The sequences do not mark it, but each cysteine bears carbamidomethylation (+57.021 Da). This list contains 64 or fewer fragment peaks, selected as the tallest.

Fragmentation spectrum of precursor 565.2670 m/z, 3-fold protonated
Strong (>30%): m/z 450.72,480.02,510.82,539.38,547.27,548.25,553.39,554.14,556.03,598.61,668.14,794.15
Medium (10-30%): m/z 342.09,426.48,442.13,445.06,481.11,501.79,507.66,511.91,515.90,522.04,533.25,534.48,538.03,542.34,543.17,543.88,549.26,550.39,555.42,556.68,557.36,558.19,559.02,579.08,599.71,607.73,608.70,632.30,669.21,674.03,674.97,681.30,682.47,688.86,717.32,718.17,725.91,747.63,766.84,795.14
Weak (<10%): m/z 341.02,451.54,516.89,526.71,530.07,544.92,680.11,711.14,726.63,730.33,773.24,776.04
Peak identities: 342.09 [b3] | 450.72 [b8^2+] | 480.02 [y4] | 481.11 [y4 iso1] | 507.66 [b9^2+] | 510.82 [y9^2+] | 579.08 [y5] | 598.61 [b11-H2O^2+] | 607.73 [b11^2+] | 674.03 [b6] | 674.97 [b6 iso1] | 680.11 [y6] | 681.30 [b12^2+] | 794.15 [y7] | 795.14 [y7 iso1]
Matches:
  NQVAM(+15.99)NPENTVFDAK - very high, 99%
Modifications: oxidation on M5
Formula: C71H112N20O26S
Monoisotopic mass: 1692.7777 Da
Explained intensity: 26%

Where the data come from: Protein cleavage by trypsin. How were the ions fragmented? By CID. Fragment tolerance: 0.5 m/z.